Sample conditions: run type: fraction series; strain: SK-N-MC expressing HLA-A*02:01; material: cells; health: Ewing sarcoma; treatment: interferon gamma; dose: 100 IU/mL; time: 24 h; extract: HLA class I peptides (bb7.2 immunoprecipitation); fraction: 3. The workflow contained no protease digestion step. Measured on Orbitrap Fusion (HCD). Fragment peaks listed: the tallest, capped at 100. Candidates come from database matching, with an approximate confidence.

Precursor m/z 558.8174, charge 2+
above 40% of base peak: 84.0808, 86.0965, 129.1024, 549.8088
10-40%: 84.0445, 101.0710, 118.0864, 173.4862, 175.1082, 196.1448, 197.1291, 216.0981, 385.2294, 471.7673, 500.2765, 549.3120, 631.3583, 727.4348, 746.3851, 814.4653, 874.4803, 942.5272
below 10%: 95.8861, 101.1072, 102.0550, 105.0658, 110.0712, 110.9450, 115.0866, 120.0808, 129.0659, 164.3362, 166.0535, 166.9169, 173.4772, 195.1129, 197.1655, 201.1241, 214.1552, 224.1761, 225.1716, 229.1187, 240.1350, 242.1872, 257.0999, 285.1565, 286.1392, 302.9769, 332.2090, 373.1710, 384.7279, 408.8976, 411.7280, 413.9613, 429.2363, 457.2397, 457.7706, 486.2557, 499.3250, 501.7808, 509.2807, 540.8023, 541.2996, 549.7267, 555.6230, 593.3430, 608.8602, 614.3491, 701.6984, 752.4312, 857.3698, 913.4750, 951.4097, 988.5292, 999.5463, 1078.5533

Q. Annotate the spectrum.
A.
| m/z | ion |
|---|---|
| 84.0445 | imm. E-H2O |
| 84.0808 | imm. K-NH3 |
| 86.0965 | imm. L/I |
| 101.0710 | imm. Q |
| 101.1072 | a1 |
| 102.0550 | imm. E |
| 118.0864 | y1 |
| 175.1082 | y2 |
| 224.1761 | b2-H2O |
| 242.1872 | b2 |
| 285.1565 | y3-H2O |
| 286.1392 | y3-NH3 |
| 373.1710 | y4-NH3 |
| 471.7673 | b8^2+ |
| 486.2557 | y5-NH3 |
| 499.3250 | b4 |
| 500.2765 | b9^2+ |
| 549.8088 | precursor-H2O^2+ |
| 614.3491 | b5 |
| 727.4348 | b6 |
| 814.4653 | b7 |
| 942.5272 | b8 |
| 988.5292 | y9 |
| 999.5463 | b9 |

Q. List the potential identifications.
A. KLKEDISQGV (confidence 99%)

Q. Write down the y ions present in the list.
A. y1, y2 and y9.

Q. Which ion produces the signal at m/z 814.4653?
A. The peak at m/z 814.4653 is b7: the first 7 residues (KLKEDIS), charge 1+.